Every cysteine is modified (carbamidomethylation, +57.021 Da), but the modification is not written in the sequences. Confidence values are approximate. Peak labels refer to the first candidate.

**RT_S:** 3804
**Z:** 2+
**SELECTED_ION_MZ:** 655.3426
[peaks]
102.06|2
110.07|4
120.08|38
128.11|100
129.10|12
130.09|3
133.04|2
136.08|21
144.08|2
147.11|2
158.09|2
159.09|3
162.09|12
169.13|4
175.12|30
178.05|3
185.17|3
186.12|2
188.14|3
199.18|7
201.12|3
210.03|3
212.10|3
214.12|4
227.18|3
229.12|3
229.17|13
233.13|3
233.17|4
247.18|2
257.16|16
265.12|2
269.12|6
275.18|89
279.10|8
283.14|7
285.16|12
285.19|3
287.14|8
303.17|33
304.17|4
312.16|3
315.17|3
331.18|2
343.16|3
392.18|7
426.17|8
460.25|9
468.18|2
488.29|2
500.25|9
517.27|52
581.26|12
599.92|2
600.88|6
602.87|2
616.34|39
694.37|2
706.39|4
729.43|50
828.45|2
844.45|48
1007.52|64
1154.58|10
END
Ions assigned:
175.12  y1 +R
460.25  y4 +GVE
517.27  y5 +G
616.34  y6 +V
729.43  y7 +L
844.45  y8 +D
1007.52  y9 +Y
1154.58  y10 +F
303.17  b2 +[Acetyl]-LF
581.26  b4 +YD
158.09  y1-NH3
287.14  y2-NH3
500.25  y5-NH3
285.16  b2-H2O
128.11  a1
275.18  a2
201.12  int DL-CO
214.12  int VGG
229.12  int DL
279.10  int YD
343.16  int GGVE
392.18  int YDL
426.17  int FYD
102.06  imm E
120.08  imm F
136.08  imm Y
Likeliest peptide: [Acetyl]-LFYDLVGGVER, 99%
Modifications: acetylation on the N-terminus | Formula: C61H92N14O18 | Error: -0.6 ppm | Explained intensity: 80% | Cleavages seen: 8 of 10 | From protein: Calaxin (CLXN, Q9HAE3) | Location: 31-41 | Taxon: Homo sapiens | Measured neutral mass: 1308.671 Da | Residues whose order the peaks leave open: G8-E10

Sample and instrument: The sample analysed here came from Homo sapiens. The sample: material: ejaculated spermatozoa. Protein cleavage by trypsin. Fragmentation | HCD.